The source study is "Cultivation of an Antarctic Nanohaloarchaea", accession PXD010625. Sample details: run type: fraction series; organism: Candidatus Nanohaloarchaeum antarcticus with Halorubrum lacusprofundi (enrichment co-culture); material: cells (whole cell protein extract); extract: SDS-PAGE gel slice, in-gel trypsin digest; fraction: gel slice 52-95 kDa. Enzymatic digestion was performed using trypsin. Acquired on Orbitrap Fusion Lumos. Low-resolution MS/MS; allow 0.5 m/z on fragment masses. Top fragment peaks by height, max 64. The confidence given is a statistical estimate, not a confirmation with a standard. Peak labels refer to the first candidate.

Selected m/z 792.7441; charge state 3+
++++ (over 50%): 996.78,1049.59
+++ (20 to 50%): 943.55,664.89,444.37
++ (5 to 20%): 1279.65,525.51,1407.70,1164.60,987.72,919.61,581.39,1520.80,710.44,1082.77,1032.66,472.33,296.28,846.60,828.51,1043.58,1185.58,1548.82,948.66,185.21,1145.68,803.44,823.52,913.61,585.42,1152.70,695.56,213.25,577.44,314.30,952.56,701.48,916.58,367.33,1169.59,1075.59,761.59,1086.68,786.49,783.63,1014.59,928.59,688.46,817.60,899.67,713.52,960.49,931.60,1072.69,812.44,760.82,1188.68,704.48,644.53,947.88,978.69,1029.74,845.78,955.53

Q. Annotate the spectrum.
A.
* 185.21 = a2
* 213.25 = b2
* 296.28 = b3-H2O
* 314.30 = b3
* 367.33 = b4-H2O
* 444.37 = y4
* 525.51 = y9²⁺
* 581.39 = y5
* 688.46 = y19³⁺
* 695.56 = y12-H2O²⁺
* 710.44 = y6
* 760.82 = y13²⁺
* 817.60 = y14²⁺
* 823.52 = y7
* 828.51 = a9
* 919.61 = y16²⁺
* 947.88 = y17²⁺
* 952.56 = y8
* 987.72 = y18-H2O²⁺
* 996.78 = y18²⁺
* 1049.59 = y9
* 1082.77 = y20²⁺
* 1164.60 = y10
* 1279.65 = y11
* 1407.70 = y12
* 1520.80 = y13

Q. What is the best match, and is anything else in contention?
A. VLTAPGFGLLQDDPEIEHPATR, probability 99%

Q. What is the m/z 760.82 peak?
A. The peak at m/z 760.82 comes from y13²⁺, that is, the last 13 residues (LQDDPEIEHPATR), charge 2+.

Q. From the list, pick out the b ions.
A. b2 and b3.

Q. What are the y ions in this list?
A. y4, y5, y6, y7, y8, y9, y10, y11, y12, y13, y14, y16, y17, y18, y19 and y20.

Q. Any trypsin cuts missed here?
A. Missed sites: 0.